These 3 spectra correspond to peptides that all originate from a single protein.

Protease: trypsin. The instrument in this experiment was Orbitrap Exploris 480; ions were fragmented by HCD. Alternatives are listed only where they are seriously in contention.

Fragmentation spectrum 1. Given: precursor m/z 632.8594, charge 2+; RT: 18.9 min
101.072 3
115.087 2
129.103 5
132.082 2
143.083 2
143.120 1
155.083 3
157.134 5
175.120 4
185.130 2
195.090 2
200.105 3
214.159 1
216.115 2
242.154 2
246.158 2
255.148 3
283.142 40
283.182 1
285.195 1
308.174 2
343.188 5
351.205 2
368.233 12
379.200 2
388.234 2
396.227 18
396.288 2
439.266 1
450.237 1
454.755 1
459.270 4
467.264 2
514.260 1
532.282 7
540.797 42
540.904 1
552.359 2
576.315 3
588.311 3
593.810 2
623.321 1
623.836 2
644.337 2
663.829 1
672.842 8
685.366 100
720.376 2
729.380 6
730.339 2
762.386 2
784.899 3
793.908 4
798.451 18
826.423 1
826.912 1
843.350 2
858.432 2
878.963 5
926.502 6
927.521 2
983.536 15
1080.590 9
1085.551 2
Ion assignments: immonium Q = 101.072 | int. PG = 155.083 | a2 = 157.134 | y1 = 175.120 | b2 = 185.130 | y2 = 246.158 | int. PGQ = 283.142 | y7++ = 343.188 | y4 = 388.234 | int. PGQL = 396.227 | a5 = 439.266 | b5-NH3 = 450.237 | y9-H2O++ = 454.755 | y5 = 459.270 | b5 = 467.264 | y11-NH3++ = 532.282 | y11++ = 540.797 | y12++ = 576.315 | y6 = 588.311 | y7 = 685.366 | y8 = 798.451 | y10 = 983.536 | y11 = 1080.590
Hits:
  LAPGQLPEAAAAR | 0.99
Probable co-eluting peptide: AAGLELGTTGGIKTDAHMR (3+), giving b2 = 143.083 | b3 = 200.105 | y4 = 514.260 | y6 = 730.339 | y7 = 858.432 | y10 = 1085.551

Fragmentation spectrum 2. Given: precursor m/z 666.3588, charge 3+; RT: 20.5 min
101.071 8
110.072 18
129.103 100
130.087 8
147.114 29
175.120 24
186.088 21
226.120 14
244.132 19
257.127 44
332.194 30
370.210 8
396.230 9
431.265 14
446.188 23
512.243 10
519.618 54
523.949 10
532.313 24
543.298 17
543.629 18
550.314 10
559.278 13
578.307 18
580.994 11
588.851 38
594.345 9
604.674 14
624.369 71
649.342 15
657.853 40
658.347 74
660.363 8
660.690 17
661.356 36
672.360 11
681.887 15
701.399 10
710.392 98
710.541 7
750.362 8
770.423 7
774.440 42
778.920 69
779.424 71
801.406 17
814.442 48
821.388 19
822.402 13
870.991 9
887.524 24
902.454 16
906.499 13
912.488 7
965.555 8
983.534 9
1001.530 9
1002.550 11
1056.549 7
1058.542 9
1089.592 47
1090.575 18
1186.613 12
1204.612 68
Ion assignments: immonium Q = 101.071 | immonium H = 110.072 | y1 = 175.120 | b2 = 186.088 | b3 = 257.127 | b4 = 370.210 | a6 = 550.314 | b6 = 578.307 | y17+++ = 580.994 | y11++ = 588.851 | y18+++ = 604.674 | y12++ = 624.369 | precursor-H2O+++ = 660.363 | precursor-NH3+++ = 660.690 | y13++ = 681.887 | y6 = 701.399 | y14++ = 710.392 | b8 = 750.362 | y15++ = 778.920 | y15++ iso1 = 779.424 | y16++ = 814.442 | b9 = 821.388 | y17++ = 870.991 | y18++ = 906.499 | y9-NH3 = 965.555
Hits:
  GQALAHGDAPPPALAEAVRR | 0.90
Probable co-eluting peptide: KDSDLLETVGQK (2+), giving y1 = 147.114 | b2 = 244.132 | y3 = 332.194 | y4 = 431.265 | b4 = 446.188 | y5 = 532.313 | b5 = 559.278 | y6 = 661.356 | b6 = 672.360 | y7 = 774.440 | b7 = 801.406 | y8 = 887.524 | b8 = 902.454 | y9 = 1002.550 | b10 = 1058.542 | y10 = 1089.592 | y11 = 1204.612

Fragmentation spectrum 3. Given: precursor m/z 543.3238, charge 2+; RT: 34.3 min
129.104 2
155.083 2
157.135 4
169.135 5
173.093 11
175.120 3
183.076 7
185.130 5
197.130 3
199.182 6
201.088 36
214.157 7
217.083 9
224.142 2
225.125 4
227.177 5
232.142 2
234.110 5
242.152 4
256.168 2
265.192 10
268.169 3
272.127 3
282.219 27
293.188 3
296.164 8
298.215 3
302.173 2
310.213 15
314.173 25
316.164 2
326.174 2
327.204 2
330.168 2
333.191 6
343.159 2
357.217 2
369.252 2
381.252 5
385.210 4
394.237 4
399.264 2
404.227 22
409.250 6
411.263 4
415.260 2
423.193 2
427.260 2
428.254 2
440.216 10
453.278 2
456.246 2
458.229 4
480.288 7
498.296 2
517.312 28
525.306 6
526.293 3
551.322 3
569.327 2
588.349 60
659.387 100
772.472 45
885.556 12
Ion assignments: int. AL-CO = 157.135 | a2 = 173.093 | y1 = 175.120 | b2-H2O = 183.076 | int. AL = 185.130 | int. LL-CO = 199.182 | b2 = 201.088 | int. LL = 227.177 | y2 = 232.142 | int. LAA = 256.168 | b3-H2O = 296.164 | int. ALL = 298.215 | b3 = 314.173 | y3-NH3 = 316.164 | int. AALA = 327.204 | y3 = 333.191 | int. ALAT = 357.217 | int. ALLA = 369.252 | a4 = 399.264 | y4 = 404.227 | b4-H2O = 409.250 | b4 = 427.260 | b5-H2O = 480.288 | b5 = 498.296 | y5 = 517.312 | b6-H2O = 551.322 | b6 = 569.327 | y6 = 588.349 | y7 = 659.387 | y8 = 772.472 | y9 = 885.556
Hits:
  EALLAALATGR | 0.99

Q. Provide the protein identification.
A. Histidine kinase (C3Y92_01650, A0A4P6HG38, Solidesulfovibrio carbinolicus).

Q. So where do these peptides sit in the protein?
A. LAPGQLPEAAAAR (291-303), EALLAALATGR (304-314), GQALAHGDAPPPALAEAVRR (345-364).

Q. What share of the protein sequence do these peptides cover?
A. 44 of 387 residues; coverage 11%.